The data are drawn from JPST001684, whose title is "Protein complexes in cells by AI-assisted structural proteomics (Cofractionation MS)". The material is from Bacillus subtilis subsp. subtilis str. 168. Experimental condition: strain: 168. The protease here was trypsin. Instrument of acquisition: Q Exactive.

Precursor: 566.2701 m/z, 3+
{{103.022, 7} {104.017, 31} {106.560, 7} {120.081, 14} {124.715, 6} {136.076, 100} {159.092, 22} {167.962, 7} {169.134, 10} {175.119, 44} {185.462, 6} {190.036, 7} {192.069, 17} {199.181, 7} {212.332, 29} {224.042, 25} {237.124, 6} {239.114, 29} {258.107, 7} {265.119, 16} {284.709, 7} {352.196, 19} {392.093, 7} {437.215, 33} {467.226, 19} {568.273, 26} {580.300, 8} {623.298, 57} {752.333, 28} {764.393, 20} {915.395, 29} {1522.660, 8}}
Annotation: y1 (175.119); y3 (437.215); y4 (623.298); y5 (752.333); y6 (915.395); b2 (239.114); b3 (352.196); b5 (568.273); b12 (1522.660); b7-H2O (764.393); TY-CO internal (237.124); TY internal (265.119); HLTD internal (467.226); immonium F (120.081); immonium Y (136.076); immonium W (159.092)
Peptide: THLTDITYEWFDR - 99%
Mods: none; Elemental formula: C78H109N19O24; Monoisotopic mass: 1695.7893 Da; Mass error: -0.5 ppm; Intensity explained: 71%; Source protein: Putative nucleotidase YqfW (yqfW, P54480); Protein positions: 93-105; Taxon: Bacillus subtilis; Residues whose order the peaks leave open: T1-H2, T4-D5, I6-T7, F11-D12